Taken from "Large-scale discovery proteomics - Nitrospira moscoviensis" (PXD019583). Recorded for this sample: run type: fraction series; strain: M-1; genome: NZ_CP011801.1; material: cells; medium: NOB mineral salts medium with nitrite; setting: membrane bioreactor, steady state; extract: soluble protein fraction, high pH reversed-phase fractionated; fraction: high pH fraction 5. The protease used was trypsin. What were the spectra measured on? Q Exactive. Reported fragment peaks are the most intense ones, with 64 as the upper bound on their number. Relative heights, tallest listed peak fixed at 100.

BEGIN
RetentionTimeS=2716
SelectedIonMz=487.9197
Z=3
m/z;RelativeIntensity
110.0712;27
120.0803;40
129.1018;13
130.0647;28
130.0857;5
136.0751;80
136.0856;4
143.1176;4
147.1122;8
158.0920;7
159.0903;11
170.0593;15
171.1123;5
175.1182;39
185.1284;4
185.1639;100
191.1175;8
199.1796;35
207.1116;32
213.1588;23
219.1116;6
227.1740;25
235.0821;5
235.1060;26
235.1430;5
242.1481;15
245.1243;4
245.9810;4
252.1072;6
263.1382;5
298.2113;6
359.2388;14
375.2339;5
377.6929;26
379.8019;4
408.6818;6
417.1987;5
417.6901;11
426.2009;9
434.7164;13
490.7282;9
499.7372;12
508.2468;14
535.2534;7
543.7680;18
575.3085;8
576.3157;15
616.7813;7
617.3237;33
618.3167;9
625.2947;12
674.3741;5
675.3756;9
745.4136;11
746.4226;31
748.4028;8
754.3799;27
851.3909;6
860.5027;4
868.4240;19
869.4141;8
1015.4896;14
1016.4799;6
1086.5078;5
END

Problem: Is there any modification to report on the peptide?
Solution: The answer is no.

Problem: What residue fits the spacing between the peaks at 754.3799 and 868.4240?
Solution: The gap equals 114.0441 and corresponds to asparagine (N), which has a residue mass of 114.0429.

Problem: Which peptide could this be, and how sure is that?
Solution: LVYAFNHEEAIR (firm)

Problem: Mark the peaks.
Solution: {"immonium H": 110.0712, "immonium F": 120.0803, "immonium Y": 136.0751, "y(1)-NH3": 158.0920, "y(1)": 175.1182, "internal AI": 185.1284, "a(2)": 185.1639, "internal AF-CO": 191.1175, "internal YA-CO": 207.1116, "b(2)": 213.1588, "internal AF": 219.1116, "internal YA": 235.1060, "internal VY-CO": 235.1430, "internal NH": 252.1072, "internal VY": 263.1382, "y(3)": 359.2388, "y(6)²⁺": 377.6929, "y(10)³⁺": 417.1987, "y(7)-NH3²⁺": 426.2009, "y(7)²⁺": 434.7164, "y(8)-NH3²⁺": 499.7372, "y(8)²⁺": 508.2468, "y(9)-NH3²⁺": 535.2534, "y(9)²⁺": 543.7680, "b(5)-H2O": 576.3157, "y(10)-NH3²⁺": 616.7813, "y(5)": 617.3237, "y(10)²⁺": 625.2947, "y(6)": 754.3799, "y(7)-NH3": 851.3909, "y(7)": 868.4240, "y(8)": 1015.4896}